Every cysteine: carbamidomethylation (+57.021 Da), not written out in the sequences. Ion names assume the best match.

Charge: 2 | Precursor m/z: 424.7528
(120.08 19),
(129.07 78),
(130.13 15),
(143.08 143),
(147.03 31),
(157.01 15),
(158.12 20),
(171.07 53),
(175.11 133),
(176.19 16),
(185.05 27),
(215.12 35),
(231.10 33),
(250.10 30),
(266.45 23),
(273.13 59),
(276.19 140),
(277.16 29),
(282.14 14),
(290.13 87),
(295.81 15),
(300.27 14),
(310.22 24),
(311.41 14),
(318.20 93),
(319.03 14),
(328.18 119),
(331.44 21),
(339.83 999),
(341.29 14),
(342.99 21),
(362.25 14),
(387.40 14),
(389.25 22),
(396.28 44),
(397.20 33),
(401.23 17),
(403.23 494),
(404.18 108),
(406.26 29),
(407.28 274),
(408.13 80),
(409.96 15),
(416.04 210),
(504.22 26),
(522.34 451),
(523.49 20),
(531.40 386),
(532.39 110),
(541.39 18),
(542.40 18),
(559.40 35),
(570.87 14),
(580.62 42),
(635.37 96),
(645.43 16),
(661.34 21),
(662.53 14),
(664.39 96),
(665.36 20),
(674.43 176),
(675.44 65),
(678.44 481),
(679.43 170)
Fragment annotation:
mz,ion
143.08,a2
171.07,b2
175.11,y1
273.13,y2-NH3
290.13,y2
318.20,b3
339.83,y5++
396.28,y6++
403.23,y3
404.18,y3 13C
416.04,precursor-H2O++
531.40,y4
532.39,y4 13C
559.40,b5
661.34,y5-NH3
674.43,b6
675.44,b6 13C
678.44,y5
679.43,y5 13C
First choice: GIFKLDR
ID confidence: 99%
Other possibilities: none close
Modified residues: none; Formula: C39H65N11O10; Backbone bonds with an ion: 6 of 6; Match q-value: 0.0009; Protein: Inorganic pyrophosphatase (ppa, A0A7V9Z377); Protein positions: 29-35; Neutral mass: 847.491 Da

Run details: In terms of species, the sample is from Thermaerobacillus caldiproteolyticus. Secreted proteases of a thermophilic deep-sea hydrothermal vent bacterium were surveyed to understand its role in organic nitrogen degradation. The strain was grown in casein medium and the culture supernatant proteome was analysed in a single run. Experimental condition: strain: 1A02591; material: culture supernatant (secretome); medium: casein medium (0.3% casein, 0.2% yeast extract, artificial seawater, pH 7.5); time: 12 h growth at 55°C; extract: TCA/acetone precipitated proteins, trypsin digest; genome: JAEILW000000000. Proteolysis: trypsin. Instrument used: LTQ Orbitrap Elite. Fragmentation used: CID. Low-resolution MS/MS; allow 0.5 m/z on fragment masses.